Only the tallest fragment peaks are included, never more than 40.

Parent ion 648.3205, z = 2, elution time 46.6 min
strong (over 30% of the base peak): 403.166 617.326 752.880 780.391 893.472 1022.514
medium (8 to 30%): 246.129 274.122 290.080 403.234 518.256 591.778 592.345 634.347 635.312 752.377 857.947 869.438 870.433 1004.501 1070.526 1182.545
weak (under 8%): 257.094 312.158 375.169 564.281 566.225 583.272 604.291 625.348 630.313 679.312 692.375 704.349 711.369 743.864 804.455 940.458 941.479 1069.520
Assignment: LC(cam)ELYVDEVR (firm)
Calculated monoisotopic mass: 1294.6227 Da
Matched intensity: 70%
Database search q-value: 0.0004
Observed mass: 1294.626 Da
Ions assigned: 246.13 (a2), 274.12 (b2), 290.08 (int C(cam)E), 375.17 (a3), 403.17 (b3), 403.23 (y3), 518.26 (y4), 566.23 (int C(cam)ELY), 591.78 (y9^2), 617.33 (y5), 679.31 (b5), 780.39 (y6), 893.47 (y7), 1004.50 (y8-H2O), 1022.51 (y8), 1182.55 (y9)

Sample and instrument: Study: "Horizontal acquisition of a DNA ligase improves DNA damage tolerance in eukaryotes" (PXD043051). Taxonomy: Adineta vaga. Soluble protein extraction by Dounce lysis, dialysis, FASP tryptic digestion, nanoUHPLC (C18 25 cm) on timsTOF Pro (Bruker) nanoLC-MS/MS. The sample: material: whole animal soluble protein extract. Cleavage enzyme: trypsin. The mass spectrometer was timsTOF Pro.